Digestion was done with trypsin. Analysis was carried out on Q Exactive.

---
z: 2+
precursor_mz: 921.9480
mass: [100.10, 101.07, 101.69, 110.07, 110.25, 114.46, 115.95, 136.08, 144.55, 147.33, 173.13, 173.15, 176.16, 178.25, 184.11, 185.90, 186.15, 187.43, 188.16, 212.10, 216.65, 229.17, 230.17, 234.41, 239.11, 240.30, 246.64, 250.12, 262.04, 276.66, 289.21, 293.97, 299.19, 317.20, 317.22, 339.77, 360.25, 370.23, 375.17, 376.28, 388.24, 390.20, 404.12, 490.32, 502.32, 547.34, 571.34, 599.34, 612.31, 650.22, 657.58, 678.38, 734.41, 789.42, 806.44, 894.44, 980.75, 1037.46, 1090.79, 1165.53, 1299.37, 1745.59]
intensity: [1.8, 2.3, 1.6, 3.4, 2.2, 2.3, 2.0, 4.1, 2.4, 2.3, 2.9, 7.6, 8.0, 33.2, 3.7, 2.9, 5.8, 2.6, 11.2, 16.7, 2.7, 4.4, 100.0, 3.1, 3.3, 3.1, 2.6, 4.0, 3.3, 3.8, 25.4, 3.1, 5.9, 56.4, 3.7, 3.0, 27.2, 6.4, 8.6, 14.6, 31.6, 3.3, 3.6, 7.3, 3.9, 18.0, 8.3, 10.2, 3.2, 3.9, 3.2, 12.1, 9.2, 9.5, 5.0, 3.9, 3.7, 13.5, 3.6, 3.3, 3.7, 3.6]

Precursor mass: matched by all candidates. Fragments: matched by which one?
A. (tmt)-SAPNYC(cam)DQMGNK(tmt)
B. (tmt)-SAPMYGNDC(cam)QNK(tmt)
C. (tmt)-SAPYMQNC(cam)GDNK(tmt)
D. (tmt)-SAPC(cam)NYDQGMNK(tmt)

(tmt)-SAPNYC(cam)DQMGNK(tmt), listed as A.

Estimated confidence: 99%
Assigned peaks: 101.07 imm. Q; 136.08 imm. Y; 184.11 int. PN-CO; 212.10 int. PN; 230.17 intact tag; 289.21 a1; 317.20 b1; 360.25 a2; 370.23 b2-H2O; 375.17 int. PNY; 376.28 y1; 388.24 b2; 404.12 int. C(cam)DQ; 490.32 y2; 547.34 y3; 571.34 a4; 599.34 b4; 650.22 int. PNYC(cam)D; 678.38 y4; 789.42 y5-NH3; 806.44 y5; 1037.46 b7; 1165.53 b8